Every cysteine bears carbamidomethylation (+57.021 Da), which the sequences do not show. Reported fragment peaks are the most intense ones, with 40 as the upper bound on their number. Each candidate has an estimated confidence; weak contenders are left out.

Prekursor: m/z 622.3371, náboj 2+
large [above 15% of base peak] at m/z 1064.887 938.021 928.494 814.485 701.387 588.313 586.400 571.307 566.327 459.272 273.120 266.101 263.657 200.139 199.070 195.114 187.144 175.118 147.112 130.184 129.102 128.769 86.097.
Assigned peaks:
175.118  y_1 +R
459.272  y_4 +GNL
588.313  y_5 +E
701.387  y_6 +I
814.485  y_7 +L
199.070  b_2-H2O
86.097  imm. L/I
Possible identities:
1. ESVNLIEGNLR | confident, 99%
Mods: none
Formula: C52H90N16O19
Theoretical neutral mass: 1242.6568 Da
Intensity explained: 48%
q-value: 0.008
Protein: Transcription-repair-coupling factor (mfd, A0A0H2ZNN6)
Protein positions: 435-445
Protein's organism: Streptococcus pneumoniae
Neutral mass: 1242.660 Da
Order not fixed by the main ion series: E1-N4, G8-L10

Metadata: The study's record names Streptococcus pneumoniae TIGR4 and Streptococcus pneumoniae D39. Recorded for this sample: strain: TIGR4; genotype: wild type; material: cell lysate; extract: size-exclusion fractions 4-5, >10 kDa, SDS-PAGE band. Protease used: trypsin. Spectra were acquired on Q Exactive HF.